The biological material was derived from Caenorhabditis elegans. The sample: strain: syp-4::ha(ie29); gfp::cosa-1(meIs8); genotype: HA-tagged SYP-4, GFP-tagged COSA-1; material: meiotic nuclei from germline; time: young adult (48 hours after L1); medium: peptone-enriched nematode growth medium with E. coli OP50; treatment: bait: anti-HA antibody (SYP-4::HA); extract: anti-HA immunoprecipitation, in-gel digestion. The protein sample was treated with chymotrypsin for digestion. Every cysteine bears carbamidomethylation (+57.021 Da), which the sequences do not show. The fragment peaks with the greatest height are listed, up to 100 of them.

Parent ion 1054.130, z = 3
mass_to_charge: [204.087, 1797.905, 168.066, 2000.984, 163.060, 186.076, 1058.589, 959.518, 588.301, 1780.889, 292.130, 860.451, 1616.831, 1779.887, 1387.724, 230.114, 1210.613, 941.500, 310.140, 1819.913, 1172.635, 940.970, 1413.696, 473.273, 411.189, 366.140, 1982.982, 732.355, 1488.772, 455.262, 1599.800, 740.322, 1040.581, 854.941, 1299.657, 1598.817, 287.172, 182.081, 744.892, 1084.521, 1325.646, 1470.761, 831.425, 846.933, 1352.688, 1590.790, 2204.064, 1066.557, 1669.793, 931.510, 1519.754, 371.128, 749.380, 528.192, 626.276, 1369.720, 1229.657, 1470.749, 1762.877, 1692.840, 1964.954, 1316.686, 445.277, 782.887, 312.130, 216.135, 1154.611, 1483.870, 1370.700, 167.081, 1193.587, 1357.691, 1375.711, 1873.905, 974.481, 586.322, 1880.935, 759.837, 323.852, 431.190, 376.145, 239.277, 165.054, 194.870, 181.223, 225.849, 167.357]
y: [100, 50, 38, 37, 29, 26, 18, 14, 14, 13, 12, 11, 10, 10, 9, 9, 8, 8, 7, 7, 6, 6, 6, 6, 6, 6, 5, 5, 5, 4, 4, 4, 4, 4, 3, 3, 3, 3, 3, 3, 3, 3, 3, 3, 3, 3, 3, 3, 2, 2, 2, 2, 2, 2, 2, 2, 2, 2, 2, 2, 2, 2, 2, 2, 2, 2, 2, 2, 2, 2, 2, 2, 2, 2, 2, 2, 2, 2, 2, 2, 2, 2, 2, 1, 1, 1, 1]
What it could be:
- KSASVDGSKVVNGSATQY, glycosylated (about 1362 Da of glycan, composition uncertain): 0.90
Precursor neutral mass: 3159.368 Da
Assignments: 182.081 (y1); 310.140 (y2); 411.189 (y3); 626.276 (y6); 740.322 (y7); 1066.557 (y10); 1210.613 (y12); 1325.646 (y13); 1669.793 (y17); 216.135 (b2); 287.172 (b3); 473.273 (b5); 588.301 (b6); 732.355 (b8); 860.451 (b9); 959.518 (b10); 1058.589 (b11); 1172.635 (b12); 1229.657 (b13); 1316.686 (b14); 1387.724 (b15); 1488.772 (b16); 744.892 (b16^2); 1616.831 (b17); 292.130 (y2-18); 1193.587 (y12-17); 782.887 (y16-18^2); 455.262 (b5-18); 941.500 (b10-18); 1040.581 (b11-18); 1154.611 (b12-18); 1299.657 (b14-17); 1369.720 (b15-18); 1370.700 (b15-17); 1470.749 (b16-18); 1598.817 (b17-18); 1599.800 (b17-17); 445.277 (a5); 168.066 (HexNAc-2H2O); 186.076 (HexNAc-H2O); 204.087 (HexNAc); 366.140 (HexHexNAc); 528.192 (Hex2HexNAc); 1797.905 (Y0); 2000.984 (Y1); 2204.064 (Y2); 230.114 (TQ internal)